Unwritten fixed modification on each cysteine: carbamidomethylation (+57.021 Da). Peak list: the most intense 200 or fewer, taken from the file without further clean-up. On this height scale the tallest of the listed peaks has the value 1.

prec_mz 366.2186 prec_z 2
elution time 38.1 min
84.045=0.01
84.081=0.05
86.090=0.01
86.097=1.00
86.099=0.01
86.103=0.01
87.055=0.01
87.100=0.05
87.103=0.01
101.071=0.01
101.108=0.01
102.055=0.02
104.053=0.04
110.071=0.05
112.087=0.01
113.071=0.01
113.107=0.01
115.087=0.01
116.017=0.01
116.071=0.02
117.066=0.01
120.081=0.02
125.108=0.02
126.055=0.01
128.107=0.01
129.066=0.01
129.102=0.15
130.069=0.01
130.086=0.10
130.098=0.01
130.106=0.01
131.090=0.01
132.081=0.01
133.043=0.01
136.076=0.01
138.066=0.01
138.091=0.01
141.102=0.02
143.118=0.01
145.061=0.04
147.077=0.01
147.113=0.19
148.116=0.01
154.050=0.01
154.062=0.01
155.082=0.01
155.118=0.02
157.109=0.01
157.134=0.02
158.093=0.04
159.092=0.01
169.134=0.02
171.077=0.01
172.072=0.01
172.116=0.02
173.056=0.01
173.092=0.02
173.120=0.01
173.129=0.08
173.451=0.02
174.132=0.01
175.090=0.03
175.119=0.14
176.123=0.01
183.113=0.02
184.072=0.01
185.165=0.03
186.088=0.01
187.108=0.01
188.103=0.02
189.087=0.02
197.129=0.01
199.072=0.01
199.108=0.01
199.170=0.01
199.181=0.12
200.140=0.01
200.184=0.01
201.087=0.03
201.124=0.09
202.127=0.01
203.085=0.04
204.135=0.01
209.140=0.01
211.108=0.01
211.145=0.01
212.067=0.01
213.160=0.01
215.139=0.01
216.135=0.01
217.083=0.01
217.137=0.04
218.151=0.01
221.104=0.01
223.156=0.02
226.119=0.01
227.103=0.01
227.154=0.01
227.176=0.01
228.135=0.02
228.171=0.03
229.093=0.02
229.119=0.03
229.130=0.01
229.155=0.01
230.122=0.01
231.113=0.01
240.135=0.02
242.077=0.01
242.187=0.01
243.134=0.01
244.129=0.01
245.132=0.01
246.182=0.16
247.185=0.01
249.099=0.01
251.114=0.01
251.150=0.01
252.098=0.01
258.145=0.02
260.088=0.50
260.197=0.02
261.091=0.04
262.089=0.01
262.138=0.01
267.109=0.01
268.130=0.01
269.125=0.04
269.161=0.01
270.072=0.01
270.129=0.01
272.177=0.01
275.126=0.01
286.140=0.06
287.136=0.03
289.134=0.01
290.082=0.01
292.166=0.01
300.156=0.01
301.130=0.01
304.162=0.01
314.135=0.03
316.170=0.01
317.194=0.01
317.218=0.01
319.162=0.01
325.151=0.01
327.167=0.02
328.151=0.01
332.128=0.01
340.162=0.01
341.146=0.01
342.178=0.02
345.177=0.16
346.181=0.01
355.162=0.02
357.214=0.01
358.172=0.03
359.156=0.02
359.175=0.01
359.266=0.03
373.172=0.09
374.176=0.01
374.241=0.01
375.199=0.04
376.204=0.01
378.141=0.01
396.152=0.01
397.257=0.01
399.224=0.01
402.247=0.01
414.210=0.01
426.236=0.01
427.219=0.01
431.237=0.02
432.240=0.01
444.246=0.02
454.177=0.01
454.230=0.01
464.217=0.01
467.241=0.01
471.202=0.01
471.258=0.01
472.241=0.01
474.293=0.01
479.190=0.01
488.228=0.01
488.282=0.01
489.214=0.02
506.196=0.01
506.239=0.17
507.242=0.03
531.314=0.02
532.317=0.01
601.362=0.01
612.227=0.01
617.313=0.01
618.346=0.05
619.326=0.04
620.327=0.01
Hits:
1. LSGDIVK [80%]
Measured neutral mass: 730.423 Da
Fragment ions: 86.10 is imm L/I, 260.09 is internal SGD, 147.11 is y1, 345.18 is a4, 246.18 is y2, 129.10 is y1-18, 130.09 is y1-17, 373.17 is b4, 201.12 is b2, 173.13 is a2, 286.14 is internal GDI, 618.35 is y6, 84.08 is imm K-17, 145.06 is internal SG, 261.09 is internal SGD iso1, 229.12 is internal DI, 185.17 is internal IV-28, 359.27 is y3, 228.17 is y2-18, 258.15 is b3, 531.31 is y5, 183.11 is b2-18, 355.16 is b4-18, 240.14 is b3-18, 213.16 is internal IV, 247.19 is y2 iso1, 346.18 is a4 iso1, 374.18 is b4 iso1, 242.08 is internal SGD-18, 474.29 is y4, 357.21 is precursor-18^2, 148.12 is y1 iso1, 202.13 is b2 iso1, 173.06 is internal GD, 229.16 is y2-17, 174.13 is a2 iso1, 101.11 is imm K, 117.07 is internal SG-28, 131.09 is y1-17 iso1, 230.12 is internal DI iso1, 532.32 is y5 iso1

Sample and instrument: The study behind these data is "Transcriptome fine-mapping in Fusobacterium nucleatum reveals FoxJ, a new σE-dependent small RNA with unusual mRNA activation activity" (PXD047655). The specimen is from Fusobacterium nucleatum subsp. nucleatum ATCC 23726. Recorded for this sample: strain: ATCC 23726; material: cells; genome: NZ_CP028109.1. Proteolysis was carried out with trypsin. Instrument used: Orbitrap Fusion. Fragmentation used: HCD.